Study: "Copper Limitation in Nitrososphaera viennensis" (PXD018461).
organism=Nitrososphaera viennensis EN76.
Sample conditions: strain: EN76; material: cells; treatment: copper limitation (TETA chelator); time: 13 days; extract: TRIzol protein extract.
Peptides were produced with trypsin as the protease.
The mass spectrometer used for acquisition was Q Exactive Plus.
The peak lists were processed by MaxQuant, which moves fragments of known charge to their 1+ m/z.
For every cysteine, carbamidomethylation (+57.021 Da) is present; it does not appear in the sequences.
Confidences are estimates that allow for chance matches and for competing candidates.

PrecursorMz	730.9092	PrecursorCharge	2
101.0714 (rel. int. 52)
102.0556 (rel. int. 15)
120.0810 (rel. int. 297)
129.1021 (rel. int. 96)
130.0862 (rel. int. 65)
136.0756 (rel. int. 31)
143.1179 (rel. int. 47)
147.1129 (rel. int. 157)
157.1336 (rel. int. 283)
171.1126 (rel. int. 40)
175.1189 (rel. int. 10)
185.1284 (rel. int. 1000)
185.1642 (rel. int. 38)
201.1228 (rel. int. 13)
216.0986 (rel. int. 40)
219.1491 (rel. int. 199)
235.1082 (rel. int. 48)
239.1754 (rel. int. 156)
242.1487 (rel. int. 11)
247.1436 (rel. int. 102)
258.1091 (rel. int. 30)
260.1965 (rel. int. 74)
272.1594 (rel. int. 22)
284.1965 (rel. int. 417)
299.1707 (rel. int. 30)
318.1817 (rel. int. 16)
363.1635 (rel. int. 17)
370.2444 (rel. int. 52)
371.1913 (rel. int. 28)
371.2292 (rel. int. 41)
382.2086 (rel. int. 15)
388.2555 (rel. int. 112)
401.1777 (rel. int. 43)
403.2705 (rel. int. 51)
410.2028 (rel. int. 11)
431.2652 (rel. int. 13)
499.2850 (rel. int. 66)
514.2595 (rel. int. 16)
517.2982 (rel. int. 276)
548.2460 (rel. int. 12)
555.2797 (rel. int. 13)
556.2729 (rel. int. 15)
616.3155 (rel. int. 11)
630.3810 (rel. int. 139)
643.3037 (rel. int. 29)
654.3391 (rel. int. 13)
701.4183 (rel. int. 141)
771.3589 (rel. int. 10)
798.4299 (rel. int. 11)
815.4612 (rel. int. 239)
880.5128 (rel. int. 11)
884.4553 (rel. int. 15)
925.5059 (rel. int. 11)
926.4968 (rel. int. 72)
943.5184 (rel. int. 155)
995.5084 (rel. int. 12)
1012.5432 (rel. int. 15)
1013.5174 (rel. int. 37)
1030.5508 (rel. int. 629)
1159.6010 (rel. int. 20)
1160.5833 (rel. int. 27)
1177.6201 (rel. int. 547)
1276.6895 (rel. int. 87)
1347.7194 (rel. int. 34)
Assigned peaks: [(147.1129, "y1 +K"), (260.1965, "y2 +L"), (388.2555, "y3 +Q"), (517.2982, "y4 +E"), (630.3810, "y5 +I"), (701.4183, "y6 +A"), (815.4612, "y7 +N"), (943.5184, "y8 +Q"), (1030.5508, "y9 +S"), (1177.6201, "y10 +F"), (1276.6895, "y11 +V"), (1347.7194, "y12 +A"), (185.1284, "b2 +LA"), (284.1965, "b3 +V"), (431.2652, "b4 +F"), (129.1021, "y1-H2O"), (130.0862, "y1-NH3"), (370.2444, "y3-H2O"), (371.2292, "y3-NH3"), (499.2850, "y4-H2O"), (798.4299, "y7-NH3"), (925.5059, "y8-H2O"), (1012.5432, "y9-H2O"), (1013.5174, "y9-NH3"), (1159.6010, "y10-H2O"), (1160.5833, "y10-NH3"), (157.1336, "a2"), (403.2705, "a4"), (143.1179, "int AV-CO"), (171.1126, "int AV"), (216.0986, "int SQ"), (219.1491, "int VF-CO"), (235.1082, "int FS"), (242.1487, "int QL"), (247.1436, "int VF"), (258.1091, "int EQ"), (299.1707, "int NAI"), (318.1817, "int AVF"), (363.1635, "int FSQ"), (371.1913, "int IEQ"), (401.1777, "int SQNA"), (101.0714, "immonium Q"), (102.0556, "immonium E"), (120.0810, "immonium F")]
Candidates, best first:
- LAVFSQNAIEQLK [0.99]
Elemental formula: C66H109N17O20; Monoisotopic mass: 1459.8035 Da; Source protein: 50S ribosomal protein L4p (rpl4p, A0A060HNB3); Residues: 247-259; Organism: Nitrososphaera viennensis; Residues whose order the peaks leave open: none